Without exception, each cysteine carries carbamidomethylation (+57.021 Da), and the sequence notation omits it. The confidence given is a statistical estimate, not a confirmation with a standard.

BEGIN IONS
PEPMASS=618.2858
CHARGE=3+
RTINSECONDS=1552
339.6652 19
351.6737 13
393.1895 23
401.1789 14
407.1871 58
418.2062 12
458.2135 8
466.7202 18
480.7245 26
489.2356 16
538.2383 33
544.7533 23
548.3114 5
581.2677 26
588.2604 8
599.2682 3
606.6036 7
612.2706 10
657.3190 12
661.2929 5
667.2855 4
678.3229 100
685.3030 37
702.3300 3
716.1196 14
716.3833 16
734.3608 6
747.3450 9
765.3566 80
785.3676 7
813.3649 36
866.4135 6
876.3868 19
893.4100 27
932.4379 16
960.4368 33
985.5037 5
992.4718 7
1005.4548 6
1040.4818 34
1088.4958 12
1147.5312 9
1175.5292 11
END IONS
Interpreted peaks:
- y4, 418.2062
- y5, 581.2677
- y6, 678.3229
- y6(2+), 339.6652
- y7, 765.3566
- y8, 893.4100
- y9, 1040.4818
- b3, 401.1789
- b4, 538.2383
- b5, 685.3030
- b6, 813.3649
- b6(2+), 407.1871
- b7, 960.4368
- b7(2+), 480.7245
- b8, 1088.4958
- b8(2+), 544.7533
- b9, 1175.5292
- b9(2+), 588.2604
- y6-NH3, 661.2929
- y7-H2O, 747.3450
- y8-NH3, 876.3868
- a6, 785.3676
- a7, 932.4379
- a9, 1147.5312
Top candidate: (+27.99)-TDRHFQFQSPYEGGR 90%
Modified residues: formylation on the N-terminus; Molecular formula: C81H113N25O26; Monoisotopic mass: 1851.8289 Da; Precursor mass error: +3.6 ppm; Share of listed intensity explained: 78%; Bonds covered: 9 of 14; Source protein: Oleosin 21.2 kDa (At5g40420, Q39165); Order not fixed by the main ion series: T1-R3, E12-R15

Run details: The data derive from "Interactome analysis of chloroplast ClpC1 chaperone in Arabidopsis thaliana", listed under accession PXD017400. The sample analysed here came from Arabidopsis thaliana. Recorded for this sample: material: rosette leaf, StrepTactin affinity eluate. Proteins were digested with trypsin. MS instrument: Q Exactive.